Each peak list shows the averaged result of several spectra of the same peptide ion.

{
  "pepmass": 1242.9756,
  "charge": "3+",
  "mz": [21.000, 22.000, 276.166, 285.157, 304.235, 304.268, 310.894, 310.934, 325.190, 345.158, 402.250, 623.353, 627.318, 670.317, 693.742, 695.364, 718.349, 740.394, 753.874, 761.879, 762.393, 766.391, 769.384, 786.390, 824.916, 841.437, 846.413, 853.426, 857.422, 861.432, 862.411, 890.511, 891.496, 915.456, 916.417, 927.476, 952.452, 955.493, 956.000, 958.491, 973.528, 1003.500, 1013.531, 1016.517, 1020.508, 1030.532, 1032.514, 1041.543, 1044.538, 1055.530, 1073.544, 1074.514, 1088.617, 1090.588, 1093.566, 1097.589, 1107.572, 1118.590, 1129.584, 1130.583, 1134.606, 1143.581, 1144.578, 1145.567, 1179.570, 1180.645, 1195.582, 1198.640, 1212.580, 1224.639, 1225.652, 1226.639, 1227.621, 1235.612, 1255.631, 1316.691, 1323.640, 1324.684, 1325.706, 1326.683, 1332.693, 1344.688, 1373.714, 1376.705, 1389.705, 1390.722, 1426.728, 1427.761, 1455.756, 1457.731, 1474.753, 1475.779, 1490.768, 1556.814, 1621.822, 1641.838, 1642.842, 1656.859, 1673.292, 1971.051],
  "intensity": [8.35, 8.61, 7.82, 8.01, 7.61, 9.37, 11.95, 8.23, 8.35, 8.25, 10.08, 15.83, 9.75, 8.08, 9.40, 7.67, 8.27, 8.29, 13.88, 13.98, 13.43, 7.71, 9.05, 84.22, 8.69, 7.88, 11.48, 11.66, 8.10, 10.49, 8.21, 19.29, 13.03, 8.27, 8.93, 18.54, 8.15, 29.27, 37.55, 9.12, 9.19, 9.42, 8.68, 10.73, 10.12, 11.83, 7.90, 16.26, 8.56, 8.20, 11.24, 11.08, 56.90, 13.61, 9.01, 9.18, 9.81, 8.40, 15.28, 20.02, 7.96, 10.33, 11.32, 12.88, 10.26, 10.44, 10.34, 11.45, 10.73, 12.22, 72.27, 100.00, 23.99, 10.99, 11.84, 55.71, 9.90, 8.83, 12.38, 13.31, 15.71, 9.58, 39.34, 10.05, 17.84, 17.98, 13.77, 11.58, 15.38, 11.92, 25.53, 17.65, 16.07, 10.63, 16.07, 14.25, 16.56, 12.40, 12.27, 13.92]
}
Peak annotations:
276.166: y2 +TR
623.353: y5 +AYL
890.511: y8 +PAV
1088.617: y10 +PT
1332.693: y12 +PM(ox)
1389.705: y13 +G
695.364: y13^2
1490.768: y14 +T
952.452: b9
973.528: y9-H2O
1325.706: y13-CH4SO
1390.722: y13+i
Rank 1: ISGYMLESALEAGLAAAGLSALFTGPM(ox)PTPAVAYLTR
P(correct): 80%
Next best: ISGYM(ox)LESALEAGLAAAGLSALFTGPMPTPAVAYLTR 10%
The fragments leave the site open.
Protein match: Phosphoglucosamine mutase (glmM, P31120) | Protein's organism: Escherichia coli

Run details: This sample is of Escherichia coli origin. These are HCD spectra.